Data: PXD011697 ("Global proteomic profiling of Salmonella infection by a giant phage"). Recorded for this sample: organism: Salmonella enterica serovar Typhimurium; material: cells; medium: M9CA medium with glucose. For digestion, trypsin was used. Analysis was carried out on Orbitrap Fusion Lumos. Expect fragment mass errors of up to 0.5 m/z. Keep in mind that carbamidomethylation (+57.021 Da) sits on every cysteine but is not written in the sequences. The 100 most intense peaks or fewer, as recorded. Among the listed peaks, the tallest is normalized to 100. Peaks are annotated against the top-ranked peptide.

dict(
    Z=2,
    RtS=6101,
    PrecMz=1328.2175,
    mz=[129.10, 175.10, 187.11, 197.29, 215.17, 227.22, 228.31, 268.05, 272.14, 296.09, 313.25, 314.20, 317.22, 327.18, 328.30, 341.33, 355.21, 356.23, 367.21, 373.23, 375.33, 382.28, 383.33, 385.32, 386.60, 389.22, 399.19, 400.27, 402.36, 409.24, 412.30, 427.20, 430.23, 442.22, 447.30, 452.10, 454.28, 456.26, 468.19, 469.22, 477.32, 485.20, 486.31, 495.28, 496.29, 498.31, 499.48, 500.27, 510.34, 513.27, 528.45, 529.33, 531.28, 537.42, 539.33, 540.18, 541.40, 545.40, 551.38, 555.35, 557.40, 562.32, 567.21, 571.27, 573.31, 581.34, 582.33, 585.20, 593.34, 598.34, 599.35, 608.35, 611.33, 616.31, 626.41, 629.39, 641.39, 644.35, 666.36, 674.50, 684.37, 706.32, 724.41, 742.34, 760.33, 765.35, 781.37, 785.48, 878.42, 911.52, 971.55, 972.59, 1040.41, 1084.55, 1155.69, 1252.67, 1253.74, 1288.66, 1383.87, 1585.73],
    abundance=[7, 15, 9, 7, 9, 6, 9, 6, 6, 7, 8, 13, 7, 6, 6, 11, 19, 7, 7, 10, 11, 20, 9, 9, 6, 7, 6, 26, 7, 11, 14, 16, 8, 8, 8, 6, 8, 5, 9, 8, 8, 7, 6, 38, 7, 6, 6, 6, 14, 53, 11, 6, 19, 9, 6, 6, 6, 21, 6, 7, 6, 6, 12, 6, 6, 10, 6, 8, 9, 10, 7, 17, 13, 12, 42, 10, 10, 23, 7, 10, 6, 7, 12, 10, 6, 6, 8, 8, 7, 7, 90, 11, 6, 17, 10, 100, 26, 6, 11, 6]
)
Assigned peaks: 175.10 y1 +R; 375.33 y3 +TV; 545.40 y5 +GL; 674.50 y6 +E; 971.55 y9 +PSL; 1084.55 y10 +L; 1155.69 y11 +A; 1252.67 y12 +P; 1383.87 y13 +M; 215.17 b2 +IT; 373.23 b4 +AS; 430.23 b5 +G; 531.28 b6 +T; 644.35 b7 +L; 355.21 b4-18; 412.30 b5-18; 513.27 b6-18; 626.41 b7-18; 724.41 b8-17; 187.11 a2; 402.36 a5; 616.31 a7; 972.59 y9 isotope; 1253.74 y12 isotope
Top candidate: ITASGTLPDTLTTMPALPSLEGLTVR
Conf.: 99%
Modifications: none
Theoretical neutral mass: 2654.4201 Da
Precursor mass error: +0.1 ppm
Explained intensity: 46%
Cleavages seen: 14 of 25
Residues the ladder does not order: I1-T2, A3-S4, P8-T13, P18-L20, G22-L23, T24-V25